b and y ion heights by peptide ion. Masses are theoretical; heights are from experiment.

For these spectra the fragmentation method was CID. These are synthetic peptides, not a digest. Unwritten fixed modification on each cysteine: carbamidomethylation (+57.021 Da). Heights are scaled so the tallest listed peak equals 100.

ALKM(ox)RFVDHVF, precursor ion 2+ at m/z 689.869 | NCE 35
265.155 1 y(2)
313.223 1 b(3)
382.192 1 y(6)++
382.218 1 b(6)++
402.214 9 y(3)
460.243 1 y(7)++
460.259 1 b(4)
489.266 1 b(8)++
517.241 8 y(4)
533.761 1 y(8)++
557.795 31 b(9)++
607.329 100 b(10)++
616.309 7 y(5)
616.360 7 b(5)
654.350 1 y(10)++
763.377 3 y(6)
763.428 3 b(6)
862.497 9 b(7)
919.478 1 y(7)
977.524 21 b(8)
1066.514 2 y(8)
1114.583 3 b(9)
1194.609 1 y(9)
1213.651 1 b(10)

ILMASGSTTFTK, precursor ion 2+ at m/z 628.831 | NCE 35
227.175 32 b(2)
248.160 7 y(2)
358.216 18 b(3)
371.193 6 y(7)++
395.229 9 y(3)
429.253 23 b(4)
450.227 4 y(9)++
496.277 8 y(4)
515.747 85 y(10)++
516.285 85 b(5)
572.289 20 y(11)++
573.307 6 b(6)
597.324 32 y(5)
660.339 2 b(7)
684.356 8 y(6)
741.378 76 y(7)
761.386 2 b(8)
828.410 71 y(8)
862.434 5 b(9)
899.447 62 y(9)
1009.502 10 b(10)
1030.487 100 y(10)
1110.550 17 b(11)
1143.571 3 y(11)

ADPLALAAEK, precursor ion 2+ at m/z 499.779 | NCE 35
147.113 1 y(1)
187.071 2 b(2)
266.160 1 y(5)++
276.155 1 y(2)
284.124 1 b(3)
301.679 1 y(6)++
347.193 1 y(3)
358.221 1 y(7)++
397.208 2 b(4)
406.747 100 y(8)++
418.230 3 y(4)
464.261 1 y(9)++
468.245 3 b(5)
531.314 3 y(5)
581.329 3 b(6)
602.351 3 y(6)
652.366 1 b(7)
715.435 1 y(7)
723.404 1 b(8)
812.488 10 y(8)
852.446 1 b(9)
927.515 1 y(9)

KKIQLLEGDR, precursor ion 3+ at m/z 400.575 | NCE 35
129.102 3 b(2)++
174.087 1 y(3)++
175.119 12 y(1)
238.609 1 y(4)++
249.674 1 b(4)++
257.197 1 b(2)
290.146 3 y(2)
295.151 10 y(5)++
306.216 6 b(5)++
347.167 39 y(3)
351.693 3 y(6)++
362.758 15 b(6)++
370.281 3 b(3)
415.722 1 y(7)++
427.279 6 b(7)++
455.790 1 b(8)++
472.264 3 y(8)++
476.210 100 y(4)
498.340 3 b(4)
513.303 5 b(9)++
536.311 12 y(9)++
589.294 21 y(5)
611.424 7 b(5)
702.378 3 y(6)
724.508 3 b(6)
830.437 1 y(7)
943.521 1 y(8)